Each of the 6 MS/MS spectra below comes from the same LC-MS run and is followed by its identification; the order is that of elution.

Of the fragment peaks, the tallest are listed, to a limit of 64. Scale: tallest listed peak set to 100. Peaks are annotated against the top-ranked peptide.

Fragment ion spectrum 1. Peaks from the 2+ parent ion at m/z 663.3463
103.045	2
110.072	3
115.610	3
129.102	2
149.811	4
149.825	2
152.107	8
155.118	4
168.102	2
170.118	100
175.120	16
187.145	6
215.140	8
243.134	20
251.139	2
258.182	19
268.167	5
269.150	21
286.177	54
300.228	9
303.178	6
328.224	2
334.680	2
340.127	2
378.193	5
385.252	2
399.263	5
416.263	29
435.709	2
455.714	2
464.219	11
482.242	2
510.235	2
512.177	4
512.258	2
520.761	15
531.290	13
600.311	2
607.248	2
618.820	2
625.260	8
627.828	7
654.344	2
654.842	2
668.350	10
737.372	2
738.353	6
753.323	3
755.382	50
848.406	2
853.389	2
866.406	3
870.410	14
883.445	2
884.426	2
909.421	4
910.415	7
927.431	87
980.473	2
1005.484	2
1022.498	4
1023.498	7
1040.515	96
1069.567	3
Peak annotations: [(110.072, "H immonium"), (175.120, "y1"), (258.182, "a2"), (268.167, "b2-H2O"), (269.150, "b2-NH3"), (286.177, "b2"), (300.228, "internal-K(+86.04)L-CO"), (303.178, "y2"), (328.224, "internal-K(+86.04)L"), (334.680, "y5++"), (340.127, "internal-DSH"), (378.193, "y6++"), (399.263, "b3"), (416.263, "y3"), (435.709, "y7++"), (455.714, "b8++"), (464.219, "y8++"), (512.258, "b9++"), (520.761, "y9++"), (531.290, "y4"), (618.820, "y10-H2O++"), (627.828, "y10++"), (654.344, "precursor-H2O++"), (654.842, "precursor-H2O++ isotope"), (668.350, "y5"), (737.372, "y6-H2O"), (738.353, "y6-NH3"), (755.382, "y6"), (853.389, "y7-NH3"), (870.410, "y7"), (909.421, "y8-H2O"), (927.431, "y8"), (1022.498, "y9-H2O"), (1040.515, "y9")]
Suggested sequence: AK(+86.04)LGDSHDLQR (90%)

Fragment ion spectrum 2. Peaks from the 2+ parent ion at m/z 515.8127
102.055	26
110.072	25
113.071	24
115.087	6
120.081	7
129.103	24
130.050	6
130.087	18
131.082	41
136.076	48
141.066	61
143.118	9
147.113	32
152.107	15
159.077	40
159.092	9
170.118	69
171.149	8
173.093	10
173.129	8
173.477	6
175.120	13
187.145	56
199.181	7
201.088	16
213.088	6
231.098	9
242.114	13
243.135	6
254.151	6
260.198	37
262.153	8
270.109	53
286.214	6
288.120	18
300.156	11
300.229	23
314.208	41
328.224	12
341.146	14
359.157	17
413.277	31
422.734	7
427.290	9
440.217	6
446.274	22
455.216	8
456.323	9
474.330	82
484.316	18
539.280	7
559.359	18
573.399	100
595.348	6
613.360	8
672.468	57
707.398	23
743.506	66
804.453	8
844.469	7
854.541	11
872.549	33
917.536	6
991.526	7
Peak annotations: [(102.055, "E immonium"), (129.103, "y1-H2O"), (130.087, "y1-NH3"), (131.082, "a2"), (141.066, "b2-H2O"), (147.113, "y1"), (159.077, "b2"), (173.093, "internal-EA-CO"), (201.088, "internal-EA"), (213.088, "internal-TE-H2O"), (231.098, "internal-TE"), (260.198, "y2"), (270.109, "b3-H2O"), (286.214, "internal-VK(+86.04)-CO"), (288.120, "b3"), (300.156, "internal-EAV"), (314.208, "internal-VK(+86.04)"), (328.224, "y5-NH3++"), (341.146, "b4-H2O"), (359.157, "b4"), (413.277, "internal-VVK(+86.04)"), (427.290, "internal-VK(+86.04)I"), (440.217, "b5-H2O"), (456.323, "y3-H2O"), (474.330, "y3"), (484.316, "internal-AVVK(+86.04)"), (539.280, "b6-H2O"), (573.399, "y4"), (672.468, "y5"), (743.506, "y6"), (854.541, "y7-H2O"), (872.549, "y7")]
Suggested sequence: GTEAVVK(+86.04)IK (90%)

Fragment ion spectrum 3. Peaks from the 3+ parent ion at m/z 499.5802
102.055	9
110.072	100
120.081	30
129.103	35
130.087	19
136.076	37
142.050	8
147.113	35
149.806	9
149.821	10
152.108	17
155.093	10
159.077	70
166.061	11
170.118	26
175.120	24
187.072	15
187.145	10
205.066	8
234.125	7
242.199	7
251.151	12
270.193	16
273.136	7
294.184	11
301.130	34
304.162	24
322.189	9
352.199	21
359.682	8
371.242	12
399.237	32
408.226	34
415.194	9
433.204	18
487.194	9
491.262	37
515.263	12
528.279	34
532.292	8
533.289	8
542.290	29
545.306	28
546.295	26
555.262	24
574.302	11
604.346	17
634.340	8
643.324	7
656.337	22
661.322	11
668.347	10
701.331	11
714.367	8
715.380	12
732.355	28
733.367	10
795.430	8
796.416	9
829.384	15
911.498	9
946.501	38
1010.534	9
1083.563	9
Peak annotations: [(110.072, "H immonium"), (120.081, "F immonium"), (129.103, "y1-H2O"), (130.087, "y1-NH3"), (136.076, "Y immonium"), (147.113, "y1"), (159.077, "a2"), (187.072, "b2"), (294.184, "y2"), (408.226, "y4"), (415.194, "b6++"), (487.194, "b4"), (491.262, "y5-CH4SO"), (515.263, "internal-YHK(+86.04)"), (555.262, "y5"), (574.302, "y9++"), (604.346, "y6-CH4SO"), (643.324, "internal-YHK(+86.04)Q"), (668.347, "y6"), (701.331, "b5"), (796.416, "y7"), (829.384, "b6"), (1010.534, "y8")]
Suggested sequence: DAYHK(+86.04)QIM(+15.99)GGFK (90%)

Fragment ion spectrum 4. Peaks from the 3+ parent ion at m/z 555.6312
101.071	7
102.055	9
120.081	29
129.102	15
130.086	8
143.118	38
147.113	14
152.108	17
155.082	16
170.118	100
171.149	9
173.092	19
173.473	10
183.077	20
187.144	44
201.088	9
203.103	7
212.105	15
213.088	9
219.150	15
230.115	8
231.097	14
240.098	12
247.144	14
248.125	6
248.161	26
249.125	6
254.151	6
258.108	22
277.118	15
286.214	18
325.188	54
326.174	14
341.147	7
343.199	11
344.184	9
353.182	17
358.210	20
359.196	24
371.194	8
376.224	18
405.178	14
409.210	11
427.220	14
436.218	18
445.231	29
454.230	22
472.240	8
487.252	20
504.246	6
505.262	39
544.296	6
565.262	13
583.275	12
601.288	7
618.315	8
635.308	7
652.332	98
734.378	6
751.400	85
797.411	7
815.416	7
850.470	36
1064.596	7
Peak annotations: [(101.071, "Q immonium"), (102.055, "a1"), (120.081, "F immonium"), (129.102, "y1-H2O"), (130.086, "y1-NH3"), (147.113, "y1"), (173.092, "a2"), (183.077, "b2-H2O"), (201.088, "b2"), (203.103, "internal-TE-CO"), (213.088, "internal-TE-H2O"), (219.150, "internal-VF-CO"), (230.115, "a3"), (231.097, "internal-TE"), (240.098, "b3-H2O"), (247.144, "internal-VF"), (248.161, "y2"), (249.125, "internal-FE-CO"), (258.108, "b3"), (277.118, "internal-FE"), (326.174, "internal-EK(+86.04)-H2O"), (343.199, "a4"), (344.184, "internal-EK(+86.04)"), (353.182, "b4-H2O"), (358.210, "y3-H2O"), (359.196, "y3-NH3"), (371.194, "b4"), (376.224, "y3"), (405.178, "internal-FEQ"), (427.220, "internal-TEK(+86.04)-H2O"), (445.231, "internal-TEK(+86.04)"), (454.230, "b5-H2O"), (472.240, "b5"), (487.252, "y4-H2O"), (504.246, "internal-VFEQ"), (505.262, "y4"), (544.296, "internal-TEK(+86.04)V"), (583.275, "b6-H2O"), (601.288, "b6"), (635.308, "y5-NH3"), (652.332, "y5"), (734.378, "y6-NH3"), (751.400, "y6"), (797.411, "b7-H2O"), (815.416, "b7"), (850.470, "y7"), (1064.596, "y8")]
Suggested sequence: EAGITEK(+86.04)VVFEQTK (90%)

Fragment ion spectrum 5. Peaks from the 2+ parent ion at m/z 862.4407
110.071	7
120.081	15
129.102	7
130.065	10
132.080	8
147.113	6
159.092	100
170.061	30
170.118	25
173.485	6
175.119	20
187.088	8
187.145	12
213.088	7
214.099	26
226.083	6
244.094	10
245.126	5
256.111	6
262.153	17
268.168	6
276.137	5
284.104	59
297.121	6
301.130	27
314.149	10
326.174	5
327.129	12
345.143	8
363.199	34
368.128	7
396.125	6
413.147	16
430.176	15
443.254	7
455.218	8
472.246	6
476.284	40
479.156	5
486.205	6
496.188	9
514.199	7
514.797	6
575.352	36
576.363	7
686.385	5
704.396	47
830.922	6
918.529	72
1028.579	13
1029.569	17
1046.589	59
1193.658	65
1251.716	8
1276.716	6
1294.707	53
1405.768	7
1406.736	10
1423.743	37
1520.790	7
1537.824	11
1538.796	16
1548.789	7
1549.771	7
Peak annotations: [(120.081, "F immonium"), (159.092, "W immonium"), (175.119, "y1"), (226.083, "internal-NE-H2O"), (244.094, "internal-NE"), (245.126, "y2-NH3"), (262.153, "y2"), (276.137, "internal-FQ"), (284.104, "b2-NH3"), (301.130, "b2"), (327.129, "internal-NET-H2O"), (345.143, "internal-NET"), (363.199, "y3"), (413.147, "b3-NH3"), (430.176, "b3"), (443.254, "internal-K(+86.04)EV"), (472.246, "internal-QK(+86.04)E"), (476.284, "y4"), (514.199, "b4-NH3"), (514.797, "y8-H2O++"), (575.352, "y5"), (686.385, "y6-H2O"), (704.396, "y6"), (918.529, "y7"), (1028.579, "y8-H2O"), (1029.569, "y8-NH3"), (1046.589, "y8"), (1193.658, "y9"), (1294.707, "y10"), (1423.743, "y11"), (1549.771, "b12")]
Suggested sequence: WNETFQK(+86.04)EVLTSR (90%)

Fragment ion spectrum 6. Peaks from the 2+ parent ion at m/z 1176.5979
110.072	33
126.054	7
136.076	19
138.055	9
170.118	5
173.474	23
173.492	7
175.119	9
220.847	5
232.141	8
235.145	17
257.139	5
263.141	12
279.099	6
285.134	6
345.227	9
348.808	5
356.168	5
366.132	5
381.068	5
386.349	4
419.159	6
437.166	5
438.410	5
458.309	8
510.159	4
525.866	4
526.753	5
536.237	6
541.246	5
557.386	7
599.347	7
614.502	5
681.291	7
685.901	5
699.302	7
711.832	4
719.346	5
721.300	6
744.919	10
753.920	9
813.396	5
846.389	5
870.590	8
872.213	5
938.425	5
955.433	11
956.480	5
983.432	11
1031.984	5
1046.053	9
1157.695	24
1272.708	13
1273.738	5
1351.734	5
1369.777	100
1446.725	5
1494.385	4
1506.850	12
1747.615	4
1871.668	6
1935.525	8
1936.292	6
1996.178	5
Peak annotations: [(110.072, "H immonium"), (136.076, "Y immonium"), (175.119, "y1"), (232.141, "y2"), (235.145, "a2"), (257.139, "internal-FH-CO"), (263.141, "b2"), (279.099, "internal-YD"), (285.134, "internal-FH"), (345.227, "y3"), (366.132, "internal-YDS"), (458.309, "y4"), (557.386, "y5"), (681.291, "b6-H2O"), (699.302, "b6"), (744.919, "y13-H2O++"), (753.920, "y13++"), (870.590, "y7"), (955.433, "a8"), (983.432, "b8"), (1157.695, "y10"), (1272.708, "y11"), (1369.777, "y12"), (1506.850, "y13")]
Suggested sequence: YVYDSAFHPDTGEK(+86.04)VVLIGR (90%)

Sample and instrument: Derived from Mus musculus. The study examines how lactate accumulating during the ischemia stage of ischemic stroke affects brain injury through protein lysine lactylation. Label-free proteome and lactylproteome profiling compared mouse ischemic cortex from sham mice, mice after 6 h ischemia, and mice after 1.5 h ischemia plus 24 h reperfusion, with three replicates per group. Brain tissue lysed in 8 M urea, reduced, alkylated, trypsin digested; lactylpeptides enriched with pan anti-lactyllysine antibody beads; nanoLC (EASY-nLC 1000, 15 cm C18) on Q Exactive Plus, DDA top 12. enzyme=trypsin. The instrument was Q Exactive Plus, and the fragmentation method was HCD.